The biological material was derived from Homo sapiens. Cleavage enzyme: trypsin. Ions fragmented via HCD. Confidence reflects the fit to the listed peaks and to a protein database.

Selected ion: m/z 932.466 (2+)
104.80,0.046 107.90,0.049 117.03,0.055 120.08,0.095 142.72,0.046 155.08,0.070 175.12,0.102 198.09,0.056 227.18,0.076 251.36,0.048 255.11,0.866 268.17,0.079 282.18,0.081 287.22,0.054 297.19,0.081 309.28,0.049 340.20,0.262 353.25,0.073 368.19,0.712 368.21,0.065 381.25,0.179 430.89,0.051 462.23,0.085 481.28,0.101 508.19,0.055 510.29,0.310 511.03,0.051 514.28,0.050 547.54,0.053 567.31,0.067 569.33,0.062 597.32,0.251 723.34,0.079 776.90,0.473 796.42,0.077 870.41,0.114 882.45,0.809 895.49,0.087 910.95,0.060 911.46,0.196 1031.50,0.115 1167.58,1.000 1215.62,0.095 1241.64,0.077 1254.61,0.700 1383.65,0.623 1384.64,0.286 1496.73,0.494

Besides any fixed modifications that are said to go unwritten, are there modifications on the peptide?
Modified: yes (carbamylation on the N-terminus).

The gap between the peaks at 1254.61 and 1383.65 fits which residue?
The step is 129.04; glutamate (E) has residue mass 129.04 and matches it.

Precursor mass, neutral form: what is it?
Using (m/z − 1.00728) × 2, the mass is 1862.917 Da.

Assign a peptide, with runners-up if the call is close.
(+43.01)-GPGLLESPSIFNFTADR - 0.99

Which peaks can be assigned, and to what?
F immonium 120.08, internal PG 155.08, y1 175.12, b2 198.09, internal LL 227.18, b3 255.11, internal PGL 268.17, a4 340.20, b4 368.19, internal PGLL 381.25, y4 462.23, b5 481.28, internal PGLLE 510.29, internal PGLLES 597.32, y6 723.34, y7 870.41, y16(2+) 882.45, y10 1167.58, y11 1254.61, y12 1383.65, y13 1496.73

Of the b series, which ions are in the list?
b2, b3, b4 and b5.